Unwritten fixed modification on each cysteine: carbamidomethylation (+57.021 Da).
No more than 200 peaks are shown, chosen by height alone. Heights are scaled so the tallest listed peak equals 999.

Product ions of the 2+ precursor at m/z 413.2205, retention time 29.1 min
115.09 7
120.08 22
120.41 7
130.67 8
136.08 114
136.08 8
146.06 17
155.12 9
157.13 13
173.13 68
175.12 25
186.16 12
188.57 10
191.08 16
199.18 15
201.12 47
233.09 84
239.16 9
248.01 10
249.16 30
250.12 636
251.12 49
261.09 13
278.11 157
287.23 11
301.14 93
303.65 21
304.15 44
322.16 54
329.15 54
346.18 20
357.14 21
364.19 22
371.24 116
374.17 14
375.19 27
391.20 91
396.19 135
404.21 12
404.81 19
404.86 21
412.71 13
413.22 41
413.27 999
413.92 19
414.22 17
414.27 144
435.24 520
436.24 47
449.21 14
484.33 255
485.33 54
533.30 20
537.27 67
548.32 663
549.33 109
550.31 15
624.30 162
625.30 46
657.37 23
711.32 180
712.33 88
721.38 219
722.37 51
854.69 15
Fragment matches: imm(Y) at 136.08, y1 at 175.12, a2 at 250.12, a2 13C at 251.12, b2-NH3 at 261.09, b2 at 278.11, y2-H2O at 304.15, y2 at 322.16, y3-CH4SO at 371.24, b3-NH3 at 374.17, b3 at 391.20, prec-H2O++ at 404.21, prec++ at 413.22, y3 at 435.24, y3 13C at 436.24, y4-CH4SO at 484.33, y4-CH4SO 13C at 485.33, y4 at 548.32, y4 13C at 549.33
Candidate: NYILM[Oxidation]R (tentative); NYLLM[Oxidation]R (tentative)
Measured neutral mass: 824.426 Da

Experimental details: Biological source: Homo sapiens. The peptides result from digestion with trypsin. Fragmentation = HCD.